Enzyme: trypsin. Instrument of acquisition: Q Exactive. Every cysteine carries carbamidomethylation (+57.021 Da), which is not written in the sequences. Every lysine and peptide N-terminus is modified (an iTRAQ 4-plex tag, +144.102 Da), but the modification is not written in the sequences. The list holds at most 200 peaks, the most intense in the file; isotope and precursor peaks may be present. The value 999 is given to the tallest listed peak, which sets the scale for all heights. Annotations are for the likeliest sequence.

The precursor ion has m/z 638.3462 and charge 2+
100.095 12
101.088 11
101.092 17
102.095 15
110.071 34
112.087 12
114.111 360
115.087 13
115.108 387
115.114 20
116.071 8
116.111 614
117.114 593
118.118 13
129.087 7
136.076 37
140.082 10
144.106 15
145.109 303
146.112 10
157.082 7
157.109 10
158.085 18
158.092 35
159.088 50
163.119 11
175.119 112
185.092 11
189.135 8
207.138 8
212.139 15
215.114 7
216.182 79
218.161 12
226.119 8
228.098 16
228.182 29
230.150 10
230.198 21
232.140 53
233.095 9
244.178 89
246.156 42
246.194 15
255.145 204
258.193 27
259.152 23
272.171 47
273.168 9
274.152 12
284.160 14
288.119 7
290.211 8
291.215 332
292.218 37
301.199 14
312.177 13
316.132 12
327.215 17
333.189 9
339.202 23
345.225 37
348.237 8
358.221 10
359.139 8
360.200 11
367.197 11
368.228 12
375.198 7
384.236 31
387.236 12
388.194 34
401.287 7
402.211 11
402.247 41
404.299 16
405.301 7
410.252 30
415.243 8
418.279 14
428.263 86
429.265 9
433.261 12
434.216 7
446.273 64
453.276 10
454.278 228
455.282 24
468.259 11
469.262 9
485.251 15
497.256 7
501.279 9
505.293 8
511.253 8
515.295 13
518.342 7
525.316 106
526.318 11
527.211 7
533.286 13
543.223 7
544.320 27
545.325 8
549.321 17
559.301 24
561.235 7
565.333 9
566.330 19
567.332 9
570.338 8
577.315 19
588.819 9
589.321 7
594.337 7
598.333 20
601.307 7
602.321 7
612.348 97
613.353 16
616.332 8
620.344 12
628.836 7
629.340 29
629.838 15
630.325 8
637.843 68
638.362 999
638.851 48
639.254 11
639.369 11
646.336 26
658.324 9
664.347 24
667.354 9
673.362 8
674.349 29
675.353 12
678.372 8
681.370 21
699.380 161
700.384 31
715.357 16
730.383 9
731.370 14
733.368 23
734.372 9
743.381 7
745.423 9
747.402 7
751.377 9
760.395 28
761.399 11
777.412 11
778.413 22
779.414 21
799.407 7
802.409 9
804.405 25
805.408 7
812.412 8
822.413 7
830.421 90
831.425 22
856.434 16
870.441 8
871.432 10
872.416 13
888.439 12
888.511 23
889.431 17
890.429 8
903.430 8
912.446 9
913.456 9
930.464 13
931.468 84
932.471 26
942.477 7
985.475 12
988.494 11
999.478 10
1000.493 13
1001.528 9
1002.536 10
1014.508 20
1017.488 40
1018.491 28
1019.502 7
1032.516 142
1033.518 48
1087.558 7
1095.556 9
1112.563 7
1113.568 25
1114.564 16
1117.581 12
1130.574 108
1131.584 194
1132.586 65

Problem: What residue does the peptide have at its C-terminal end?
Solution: K (lysine).

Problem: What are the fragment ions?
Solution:
m/z 114.111: reporter
m/z 115.108: reporter
m/z 115.114: reporter
m/z 116.111: reporter
m/z 117.114: reporter
m/z 118.118: reporter isotope
m/z 136.076: immonium Y
m/z 145.109: whole tag
m/z 146.112: whole tag isotope
m/z 216.182: a1
m/z 233.095: TM internal
m/z 244.178: b1
m/z 291.215: y1
m/z 292.218: y1 isotope
m/z 327.215: b2-H2O
m/z 345.225: b2
m/z 418.279: a3
m/z 428.263: b3-H2O
m/z 429.265: b3-H2O isotope
m/z 446.273: b3
m/z 454.278: y2
m/z 455.282: y2 isotope
m/z 525.316: y3
m/z 526.318: y3 isotope
m/z 549.321: a4
m/z 559.301: b4-H2O
m/z 577.315: b4
m/z 594.337: y4-H2O
m/z 612.348: y4
m/z 613.353: y4 isotope
m/z 629.340: p-H2O++
m/z 629.838: p-H2O++ isotope
m/z 646.336: b5-H2O
m/z 664.347: b5
m/z 681.370: y5-H2O
m/z 699.380: y5
m/z 700.384: y5 isotope
m/z 733.368: b6-H2O
m/z 734.372: b6-H2O isotope
m/z 751.377: b6
m/z 804.405: b7-H2O
m/z 805.408: b7-H2O isotope
m/z 812.412: y6-H2O
m/z 822.413: b7
m/z 830.421: y6
m/z 831.425: y6 isotope
m/z 913.456: y7-H2O
m/z 931.468: y7
m/z 932.471: y7 isotope
m/z 985.475: b8
m/z 1014.508: y8-H2O
m/z 1032.516: y8
m/z 1033.518: y8 isotope

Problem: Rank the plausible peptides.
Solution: VTTMSSAYK
Match confidence: near certain